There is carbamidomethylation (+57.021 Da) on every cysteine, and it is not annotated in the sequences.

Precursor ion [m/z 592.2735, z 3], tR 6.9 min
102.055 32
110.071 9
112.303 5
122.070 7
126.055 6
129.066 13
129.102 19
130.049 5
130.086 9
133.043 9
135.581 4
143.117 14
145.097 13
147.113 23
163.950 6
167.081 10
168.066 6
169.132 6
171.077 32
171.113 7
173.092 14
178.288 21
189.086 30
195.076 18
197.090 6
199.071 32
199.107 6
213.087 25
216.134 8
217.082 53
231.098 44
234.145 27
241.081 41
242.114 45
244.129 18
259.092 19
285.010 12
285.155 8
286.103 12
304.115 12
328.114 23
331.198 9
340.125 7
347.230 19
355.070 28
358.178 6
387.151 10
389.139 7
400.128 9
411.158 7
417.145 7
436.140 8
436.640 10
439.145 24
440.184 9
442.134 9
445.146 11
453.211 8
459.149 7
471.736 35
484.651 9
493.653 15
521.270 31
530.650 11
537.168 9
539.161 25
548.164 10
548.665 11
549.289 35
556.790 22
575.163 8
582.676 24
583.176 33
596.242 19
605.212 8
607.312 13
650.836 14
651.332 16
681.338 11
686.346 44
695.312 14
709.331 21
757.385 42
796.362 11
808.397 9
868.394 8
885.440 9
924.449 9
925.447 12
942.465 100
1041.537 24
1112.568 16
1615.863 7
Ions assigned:
| m/z | ion |
|---|---|
| 147.113 | y1 +K |
| 234.145 | y2 +S |
| 347.230 | y3 +I |
| 549.289 | y5 +SD |
| 686.346 | y6 +H |
| 757.385 | y7 +A |
| 885.440 | y8 +Q |
| 942.465 | y9 +G |
| 471.736 | y9²⁺ |
| 1041.537 | y10 +V |
| 521.270 | y10²⁺ |
| 1112.568 | y11 +A |
| 556.790 | y11²⁺ |
| 607.312 | y12²⁺ +T |
| 259.092 | b2 +EE |
| 129.102 | y1-H2O |
| 130.086 | y1-NH3 |
| 216.134 | y2-H2O |
| 924.449 | y9-H2O |
| 925.447 | y9-NH3 |
| 241.081 | b2-H2O |
| 328.114 | b3-H2O |
| 102.055 | a1 |
| 231.098 | a2 |
| 143.117 | internal AV-CO |
| 145.097 | internal TA-CO |
| 171.077 | internal ST-H2O |
| 171.113 | internal AV |
| 173.092 | internal TA |
| 189.086 | internal ST |
| 199.071 | internal ES-H2O |
| 217.082 | internal ES |
| 285.155 | internal VGQ |
| 286.103 | internal SES-H2O |
| 304.115 | internal SES |
| 340.125 | internal HSD |
| 453.211 | internal HSDI |
| 110.071 | imm H |
Possible identities:
1. EESESTAVGQAHSDISK, 99%
Share of listed intensity explained: 57%
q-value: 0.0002
From protein: A-kinase anchor protein 12 (AKAP12, Q02952)
Location: 1616-1632
Protein's organism: Homo sapiens
Residues the ladder does not order: S3-S5, S13-D14

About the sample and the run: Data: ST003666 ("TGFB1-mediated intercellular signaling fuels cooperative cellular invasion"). The sample under study is from Homo sapiens. Conditions of this sample: material: conditioned medium; strain: leader subpopulation. Enzyme: trypsin. Setup: Thermo Orbitrap Fusion Lumos Tribrid, HCD.